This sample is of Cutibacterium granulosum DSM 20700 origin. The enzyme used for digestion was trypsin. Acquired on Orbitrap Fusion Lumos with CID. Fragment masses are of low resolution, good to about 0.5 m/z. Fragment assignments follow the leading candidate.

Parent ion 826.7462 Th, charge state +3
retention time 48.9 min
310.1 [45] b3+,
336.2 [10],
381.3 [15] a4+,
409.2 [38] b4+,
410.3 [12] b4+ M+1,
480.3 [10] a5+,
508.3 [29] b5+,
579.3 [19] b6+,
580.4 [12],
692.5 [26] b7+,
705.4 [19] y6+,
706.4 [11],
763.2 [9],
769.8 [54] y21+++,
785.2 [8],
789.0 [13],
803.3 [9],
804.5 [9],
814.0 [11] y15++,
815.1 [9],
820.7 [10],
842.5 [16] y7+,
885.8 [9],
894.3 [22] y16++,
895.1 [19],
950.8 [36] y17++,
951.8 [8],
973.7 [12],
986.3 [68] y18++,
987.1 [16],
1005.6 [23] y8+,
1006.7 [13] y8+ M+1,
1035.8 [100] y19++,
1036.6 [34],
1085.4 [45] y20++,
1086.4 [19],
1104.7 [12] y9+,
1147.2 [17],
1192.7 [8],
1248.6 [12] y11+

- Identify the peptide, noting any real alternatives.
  {"TAHVVALC(cam)TGGYGSVYHWSTLAK": "high"}

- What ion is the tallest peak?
  m/z 1035.8 corresponds to y19++, i.e. the last 19 residues (VALCTGGYGSVYHWSTLAK), charge 2+.

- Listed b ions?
  b3, b4, b5, b6 and b7.

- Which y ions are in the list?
  y6, y7, y8, y9, y11, y15, y16, y17, y18, y19, y20 and y21.